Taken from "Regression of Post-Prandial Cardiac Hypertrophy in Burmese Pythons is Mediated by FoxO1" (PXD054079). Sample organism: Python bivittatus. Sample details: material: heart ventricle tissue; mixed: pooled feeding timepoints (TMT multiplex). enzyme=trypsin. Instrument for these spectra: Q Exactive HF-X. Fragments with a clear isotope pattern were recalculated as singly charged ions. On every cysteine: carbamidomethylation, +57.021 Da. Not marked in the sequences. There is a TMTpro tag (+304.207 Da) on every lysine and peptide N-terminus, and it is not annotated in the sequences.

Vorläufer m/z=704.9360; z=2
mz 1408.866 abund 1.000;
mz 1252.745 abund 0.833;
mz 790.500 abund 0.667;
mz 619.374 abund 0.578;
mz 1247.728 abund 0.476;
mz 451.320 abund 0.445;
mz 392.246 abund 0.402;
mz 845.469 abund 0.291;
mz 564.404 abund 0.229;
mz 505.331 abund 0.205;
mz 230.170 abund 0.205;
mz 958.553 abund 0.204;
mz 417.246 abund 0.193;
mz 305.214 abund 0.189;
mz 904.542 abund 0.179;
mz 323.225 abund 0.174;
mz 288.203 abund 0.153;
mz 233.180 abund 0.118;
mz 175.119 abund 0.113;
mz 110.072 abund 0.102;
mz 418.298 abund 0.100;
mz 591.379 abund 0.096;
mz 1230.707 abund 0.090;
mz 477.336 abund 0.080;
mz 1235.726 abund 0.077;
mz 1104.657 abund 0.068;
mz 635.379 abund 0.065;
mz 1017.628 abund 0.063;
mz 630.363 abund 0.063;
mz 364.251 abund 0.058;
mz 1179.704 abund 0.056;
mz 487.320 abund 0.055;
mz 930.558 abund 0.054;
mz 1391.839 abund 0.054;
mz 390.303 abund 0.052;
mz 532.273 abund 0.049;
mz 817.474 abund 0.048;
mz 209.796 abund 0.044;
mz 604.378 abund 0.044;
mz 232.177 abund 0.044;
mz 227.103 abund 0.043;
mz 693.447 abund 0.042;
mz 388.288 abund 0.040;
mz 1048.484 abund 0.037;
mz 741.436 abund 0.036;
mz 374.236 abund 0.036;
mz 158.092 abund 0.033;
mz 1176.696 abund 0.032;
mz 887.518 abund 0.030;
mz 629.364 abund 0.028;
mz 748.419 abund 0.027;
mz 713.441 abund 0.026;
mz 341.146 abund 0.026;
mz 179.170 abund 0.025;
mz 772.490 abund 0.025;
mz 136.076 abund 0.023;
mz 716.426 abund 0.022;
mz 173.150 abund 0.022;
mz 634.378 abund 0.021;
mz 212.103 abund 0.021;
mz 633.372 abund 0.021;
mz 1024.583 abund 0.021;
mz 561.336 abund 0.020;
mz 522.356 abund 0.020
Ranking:
* SINPEIK (confidence 0.99)
Mass error: -0.6 ppm
Share of listed intensity explained: 58%
Bonds covered: 6 of 6
Protein match: Ubiquitin-like modifier-activating enzyme 6 (UBA6, A0A9F2KUC4)
Order not fixed by the main ion series: none
Fragment annotation: {"1408.866": "prec", "790.500": "y4", "619.374": "b3", "451.320": "y1", "392.246": "b1", "845.469": "b5", "564.404": "y2", "505.331": "b2", "958.553": "b6", "305.214": "intact tag", "904.542": "y5", "591.379": "a3", "477.336": "a2", "1017.628": "y6", "364.251": "a1", "487.320": "b2-H2O", "930.558": "a6", "817.474": "a5", "227.103": "internal-PE", "693.447": "y3", "887.518": "y5-NH3", "341.146": "internal-NPE", "772.490": "y4-H2O", "716.426": "b4", "212.103": "internal-NP"}